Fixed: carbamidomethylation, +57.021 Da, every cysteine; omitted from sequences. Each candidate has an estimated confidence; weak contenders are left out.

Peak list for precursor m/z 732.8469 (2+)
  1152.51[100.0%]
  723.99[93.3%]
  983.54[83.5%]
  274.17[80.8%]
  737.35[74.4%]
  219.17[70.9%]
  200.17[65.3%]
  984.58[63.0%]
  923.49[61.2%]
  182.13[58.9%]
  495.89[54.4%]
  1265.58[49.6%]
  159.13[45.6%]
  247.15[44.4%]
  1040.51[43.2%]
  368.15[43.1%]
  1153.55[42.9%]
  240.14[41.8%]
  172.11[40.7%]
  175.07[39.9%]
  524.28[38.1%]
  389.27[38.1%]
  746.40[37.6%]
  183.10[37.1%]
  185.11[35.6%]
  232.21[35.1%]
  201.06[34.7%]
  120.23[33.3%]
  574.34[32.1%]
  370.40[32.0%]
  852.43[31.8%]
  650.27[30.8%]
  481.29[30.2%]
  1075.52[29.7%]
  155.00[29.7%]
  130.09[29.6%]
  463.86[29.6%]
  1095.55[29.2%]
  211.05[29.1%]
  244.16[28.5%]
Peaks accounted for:
imm(F): 120.23
imm(W): 159.13
a2+: 172.11
y1+: 175.07
b2-H2O+: 182.13
b2+: 200.17
b6-H2O+: 524.28
y5+: 650.27
precursor-H2O++: 723.99
y6+: 737.35
y7+: 852.43
y8+: 923.49
y10+: 1095.55
y11+: 1152.51
y11+ isotope: 1153.55
y12+: 1265.58
Hits:
* QALGGDADSAAWFR 99%
Mods: none | Molecular formula: C64H93N19O21 | Calculated monoisotopic mass: 1463.6793 Da | Share of listed intensity explained: 45% | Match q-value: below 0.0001 | From protein: Alpha-amylase 3 (MSMEG_3576, A0QY91) | Position in protein: 118-131

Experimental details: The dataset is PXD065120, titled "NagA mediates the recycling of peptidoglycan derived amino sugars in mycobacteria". Sample from Mycolicibacterium smegmatis. Sample conditions: material: whole cells; medium: Middlebrook 7H9; time: mid-exponential phase (OD600 0.8); genotype: nagA deletion mutant. Cleaved with trypsin. For these measurements the instrument was Orbitrap Fusion. Fragments were measured at unit resolution, so match them within 0.5 m/z.